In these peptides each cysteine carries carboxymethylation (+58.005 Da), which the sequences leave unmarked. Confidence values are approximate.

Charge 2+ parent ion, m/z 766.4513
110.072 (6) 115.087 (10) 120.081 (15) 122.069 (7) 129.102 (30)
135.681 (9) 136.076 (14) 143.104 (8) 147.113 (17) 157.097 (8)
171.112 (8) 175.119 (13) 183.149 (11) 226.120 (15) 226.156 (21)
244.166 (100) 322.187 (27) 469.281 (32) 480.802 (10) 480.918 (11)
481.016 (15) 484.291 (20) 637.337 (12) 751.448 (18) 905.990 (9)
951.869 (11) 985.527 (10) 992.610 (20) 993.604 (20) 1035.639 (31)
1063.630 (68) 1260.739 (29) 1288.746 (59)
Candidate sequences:
#1 (+27.99)-SVLRPAVLQAPQPK (0.35)
Measured neutral mass: 1530.888 Da
Interpreted peaks: [(147.113, "y1"), (244.166, "y2"), (469.281, "y4"), (484.291, "b4"), (751.448, "b7"), (1063.630, "b10"), (1288.746, "b12"), (129.102, "y1-H2O"), (226.156, "y2-H2O"), (1035.639, "a10"), (1260.739, "a12"), (171.112, "AV internal"), (226.120, "PQ internal")]

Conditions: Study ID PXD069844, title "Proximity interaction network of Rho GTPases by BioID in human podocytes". The sample material stems from Homo sapiens. Sample details: material: immortalized podocytes, streptavidin pulldown; treatment: BioID bait Cdc42; genotype: wild type. Cleavage enzyme: trypsin. The spectra were recorded on Orbitrap Fusion.